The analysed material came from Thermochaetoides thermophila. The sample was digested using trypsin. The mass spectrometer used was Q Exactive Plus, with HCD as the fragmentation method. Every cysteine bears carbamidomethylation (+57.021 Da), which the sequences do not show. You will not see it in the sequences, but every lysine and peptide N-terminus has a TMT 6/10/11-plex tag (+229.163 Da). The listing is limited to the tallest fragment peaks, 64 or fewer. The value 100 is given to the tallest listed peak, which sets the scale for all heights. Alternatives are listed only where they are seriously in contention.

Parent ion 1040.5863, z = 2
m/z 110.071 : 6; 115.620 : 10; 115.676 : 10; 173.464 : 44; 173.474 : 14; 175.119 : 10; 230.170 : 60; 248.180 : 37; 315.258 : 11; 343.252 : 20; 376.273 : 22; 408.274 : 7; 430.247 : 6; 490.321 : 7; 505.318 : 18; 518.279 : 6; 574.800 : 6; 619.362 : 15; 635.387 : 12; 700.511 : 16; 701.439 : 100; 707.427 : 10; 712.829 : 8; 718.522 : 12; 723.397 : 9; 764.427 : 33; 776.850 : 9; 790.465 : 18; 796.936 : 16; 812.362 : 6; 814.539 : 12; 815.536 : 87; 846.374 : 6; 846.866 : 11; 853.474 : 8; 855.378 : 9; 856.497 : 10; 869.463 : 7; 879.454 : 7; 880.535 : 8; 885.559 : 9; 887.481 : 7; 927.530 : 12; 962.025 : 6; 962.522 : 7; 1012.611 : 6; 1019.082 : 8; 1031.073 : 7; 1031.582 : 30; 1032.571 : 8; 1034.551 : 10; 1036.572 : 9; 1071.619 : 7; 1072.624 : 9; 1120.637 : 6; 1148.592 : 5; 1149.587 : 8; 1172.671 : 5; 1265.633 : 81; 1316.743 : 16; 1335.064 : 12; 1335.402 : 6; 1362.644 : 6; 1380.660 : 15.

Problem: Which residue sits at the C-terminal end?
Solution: R (arginine).

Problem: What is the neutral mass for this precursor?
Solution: Multiplying (m/z − 1.00728) by 2 gives a neutral mass of 2079.158 Da.

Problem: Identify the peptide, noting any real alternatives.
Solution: LKN[Deamidated]GTVEDEFLLSR (high)

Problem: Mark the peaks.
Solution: y1 = 175.119, cleaved tag = 230.170, a1 = 315.258, b1 = 343.252, y5 = 635.387, b2 = 700.511, b9(2+) = 723.397, y6 = 764.427, b10(2+) = 796.936, b3 = 815.536, b11(2+) = 853.474, y13(2+) = 869.463, y7 = 879.454, parent-H2O(2+) = 1031.582, y11 = 1265.633, b8 = 1316.743, y12-H2O = 1362.644, y12 = 1380.660

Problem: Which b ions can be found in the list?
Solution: b1, b2, b3, b8, b9, b10 and b11.

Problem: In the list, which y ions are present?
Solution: y1, y5, y6, y7, y11, y12 and y13.

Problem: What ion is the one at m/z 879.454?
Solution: Peak at m/z 879.454, assigned y7: the last 7 residues (DEFLLSR), charge 1+.